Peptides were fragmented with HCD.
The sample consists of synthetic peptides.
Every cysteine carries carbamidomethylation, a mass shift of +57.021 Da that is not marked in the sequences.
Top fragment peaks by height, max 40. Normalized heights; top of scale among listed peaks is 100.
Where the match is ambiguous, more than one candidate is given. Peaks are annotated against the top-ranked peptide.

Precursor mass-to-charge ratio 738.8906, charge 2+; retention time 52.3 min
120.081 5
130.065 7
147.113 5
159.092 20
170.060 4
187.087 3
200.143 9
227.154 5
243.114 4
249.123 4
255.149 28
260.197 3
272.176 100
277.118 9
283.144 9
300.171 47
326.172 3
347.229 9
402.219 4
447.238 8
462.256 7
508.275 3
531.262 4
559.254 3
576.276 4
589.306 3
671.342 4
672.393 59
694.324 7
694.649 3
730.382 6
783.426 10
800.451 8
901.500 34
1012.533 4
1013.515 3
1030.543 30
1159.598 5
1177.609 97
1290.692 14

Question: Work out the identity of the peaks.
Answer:
mz,ion
120.081,F immonium
147.113,y1
159.092,W immonium
249.123,internal-FE-CO
260.197,y2
272.176,a2
277.118,internal-FE
300.171,b2
326.172,internal-PLD
347.229,y3
447.238,b3
462.256,y4
576.276,b4
589.306,y10++
672.393,y6
730.382,precursor-NH3++
783.426,y7-NH3
800.451,y7
901.500,y8
1012.533,y9-H2O
1013.515,y9-NH3
1030.543,y9
1159.598,y10-H2O
1177.609,y10
1290.692,y11

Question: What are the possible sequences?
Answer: WLFETQPLDSIK
Estimated probability: 99%